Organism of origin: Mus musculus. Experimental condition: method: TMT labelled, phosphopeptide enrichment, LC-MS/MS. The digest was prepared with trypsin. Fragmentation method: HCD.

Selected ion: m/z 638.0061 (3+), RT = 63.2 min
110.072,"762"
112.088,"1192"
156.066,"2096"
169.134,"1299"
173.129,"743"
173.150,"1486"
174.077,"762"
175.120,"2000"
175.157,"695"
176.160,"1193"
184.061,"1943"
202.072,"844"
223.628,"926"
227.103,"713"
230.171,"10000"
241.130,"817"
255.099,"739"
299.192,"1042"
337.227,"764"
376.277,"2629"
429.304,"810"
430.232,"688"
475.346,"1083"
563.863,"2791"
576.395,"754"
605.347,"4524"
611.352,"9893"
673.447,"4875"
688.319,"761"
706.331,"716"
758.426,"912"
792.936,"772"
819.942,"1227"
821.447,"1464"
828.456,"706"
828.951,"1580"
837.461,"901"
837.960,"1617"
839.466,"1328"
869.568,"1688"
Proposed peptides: {"(+229.16)-S(+79.97)MEETRPVPTVK(+229.16)": 0.98}
Theoretical neutral mass: 1910.9942 Da
Error: +1.2 ppm
Matched intensity: 46%
Bond coverage: 7 of 11
From protein: Zinc finger ZZ-type and EF-hand domain-containing protein 1 (Zzef1, Q5SSH7)
Protein's organism: Mus musculus
Observed mass: 1910.996 Da
Fragment ions:
112.088	immonium R-NH3
230.171	intact tag
337.227	y4++
376.277	y1
430.232	b2-H3PO4
475.346	y2
563.863	y8++
576.395	y3
605.347	prec-H3PO4+++
673.447	y4
688.319	b4-H3PO4
758.426	y11++
869.568	y6